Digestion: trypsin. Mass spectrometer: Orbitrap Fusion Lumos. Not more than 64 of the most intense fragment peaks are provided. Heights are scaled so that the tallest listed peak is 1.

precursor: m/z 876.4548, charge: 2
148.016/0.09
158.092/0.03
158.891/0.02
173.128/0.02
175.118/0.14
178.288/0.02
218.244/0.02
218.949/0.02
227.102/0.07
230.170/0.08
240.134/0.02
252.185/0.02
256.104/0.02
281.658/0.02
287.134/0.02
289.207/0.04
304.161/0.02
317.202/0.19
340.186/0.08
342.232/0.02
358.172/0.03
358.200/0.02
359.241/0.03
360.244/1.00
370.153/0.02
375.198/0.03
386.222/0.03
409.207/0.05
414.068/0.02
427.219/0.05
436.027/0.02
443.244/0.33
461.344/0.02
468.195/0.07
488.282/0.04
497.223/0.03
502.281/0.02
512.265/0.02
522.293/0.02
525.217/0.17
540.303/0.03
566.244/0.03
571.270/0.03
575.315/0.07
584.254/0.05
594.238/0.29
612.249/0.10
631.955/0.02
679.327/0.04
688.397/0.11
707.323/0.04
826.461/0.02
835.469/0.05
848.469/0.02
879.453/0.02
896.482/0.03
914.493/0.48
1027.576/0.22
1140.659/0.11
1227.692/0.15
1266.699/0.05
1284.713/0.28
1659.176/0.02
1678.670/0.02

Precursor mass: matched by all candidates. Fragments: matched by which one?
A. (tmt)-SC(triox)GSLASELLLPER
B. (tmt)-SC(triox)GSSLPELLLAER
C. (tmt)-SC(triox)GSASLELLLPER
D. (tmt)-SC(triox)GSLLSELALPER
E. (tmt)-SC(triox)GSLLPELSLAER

(E)
Looking at matched b and y ions, we get 10 for A, 11 for B, 9 for C, 11 for D and 15 for E.

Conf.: 90%
Peak assignments: y8 = 914.493 | b4-H2O = 594.238 | y12 = 1284.713 | y9 = 1027.576 | b1 = 317.202 | b3 = 525.217 | y11 = 1227.692 | y1 = 175.118 | y6 = 688.397 | y10 = 1140.659 | b4 = 612.249 | LPE internal = 340.186 | cleaved tag = 230.170 | y5 = 575.315 | b2 = 468.195 | PE internal = 227.102 | y12-H2O = 1266.699 | a4 = 584.254 | PELS internal = 427.219 | a1 = 289.207 | y4 = 488.282 | b5-H2O = 707.323 | y8-H2O = 896.482 | y3-NH3 = 358.172 | y1-NH3 = 158.092 | PELSL internal = 540.303 | y3 = 375.198 | a3 = 497.223 | y2-NH3 = 287.134 | y2 = 304.161